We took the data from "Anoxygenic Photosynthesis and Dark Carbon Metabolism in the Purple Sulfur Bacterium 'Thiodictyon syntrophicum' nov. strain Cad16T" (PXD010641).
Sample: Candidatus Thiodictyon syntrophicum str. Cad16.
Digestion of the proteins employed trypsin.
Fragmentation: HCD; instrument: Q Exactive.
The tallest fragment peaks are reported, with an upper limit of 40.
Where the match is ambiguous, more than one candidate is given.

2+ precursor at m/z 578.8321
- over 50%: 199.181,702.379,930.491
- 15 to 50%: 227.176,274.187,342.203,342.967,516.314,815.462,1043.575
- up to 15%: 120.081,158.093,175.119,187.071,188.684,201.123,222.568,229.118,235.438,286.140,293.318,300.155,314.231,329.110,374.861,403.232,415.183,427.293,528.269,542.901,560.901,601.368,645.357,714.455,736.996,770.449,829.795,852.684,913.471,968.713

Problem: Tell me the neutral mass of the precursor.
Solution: Computed: 1155.650 Da. Method: (m/z − 1.00728) × 2.

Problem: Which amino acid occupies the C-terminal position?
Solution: That is arginine (R).

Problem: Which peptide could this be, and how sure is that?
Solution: ILDLGEIEVR
Confidence in the match: 99%

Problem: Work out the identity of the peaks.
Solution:
y1-NH3	158.09
y1	175.12
GE internal	187.07
a2	199.18
LD-CO internal	201.12
b2	227.18
LD internal	229.12
y2	274.19
DLG internal	286.14
LGE internal	300.16
b3	342.20
y3	403.23
DLGE internal	415.18
y4	516.31
y5	645.36
y6	702.38
y7	815.46
y8-NH3	913.47
y8	930.49
y9	1043.58